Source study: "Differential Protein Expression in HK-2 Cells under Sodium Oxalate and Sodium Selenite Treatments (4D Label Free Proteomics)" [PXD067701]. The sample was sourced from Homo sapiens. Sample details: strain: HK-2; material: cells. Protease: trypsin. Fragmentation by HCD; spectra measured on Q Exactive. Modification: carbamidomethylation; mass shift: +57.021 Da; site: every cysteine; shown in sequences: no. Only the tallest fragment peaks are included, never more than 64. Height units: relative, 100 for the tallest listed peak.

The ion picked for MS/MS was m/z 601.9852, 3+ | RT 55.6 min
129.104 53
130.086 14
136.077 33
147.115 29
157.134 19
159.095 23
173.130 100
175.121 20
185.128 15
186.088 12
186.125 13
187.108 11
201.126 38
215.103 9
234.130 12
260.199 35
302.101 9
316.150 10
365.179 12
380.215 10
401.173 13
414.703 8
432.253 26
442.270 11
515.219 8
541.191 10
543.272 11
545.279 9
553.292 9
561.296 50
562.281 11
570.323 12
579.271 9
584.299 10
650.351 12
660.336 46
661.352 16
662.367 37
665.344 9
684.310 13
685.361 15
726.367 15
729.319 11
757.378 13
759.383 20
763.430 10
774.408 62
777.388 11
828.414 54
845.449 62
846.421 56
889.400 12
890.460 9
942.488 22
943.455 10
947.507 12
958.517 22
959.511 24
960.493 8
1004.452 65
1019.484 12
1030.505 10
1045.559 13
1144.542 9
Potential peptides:
1. MKGEVDVSLANVEGDLK (prob. 99%)
Modifications: none; Monoisotopic mass: 1802.9084 Da; Precursor mass error: +14.0 ppm; Matched intensity: 44%; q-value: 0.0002; Protein match: Neuroblast differentiation-associated protein AHNAK (AHNAK, Q09666); Position in protein: 3233-3249; Protein's organism: Homo sapiens
Explained peaks:
  129.104 y1-H2O
  130.086 y1-NH3
  147.115 y1
  260.199 y2
  302.101 EGD internal
  401.173 GEVD internal
  414.703 b8-H2O^2
  432.253 y4
  543.272 y5-H2O
  545.279 b5
  561.296 y5
  757.378 y7-NH3
  759.383 b7
  774.408 y7
  828.414 y8-NH3
  845.449 y8
  846.421 b8
  942.488 b9-NH3
  958.517 y9
  959.511 b9
  1045.559 y10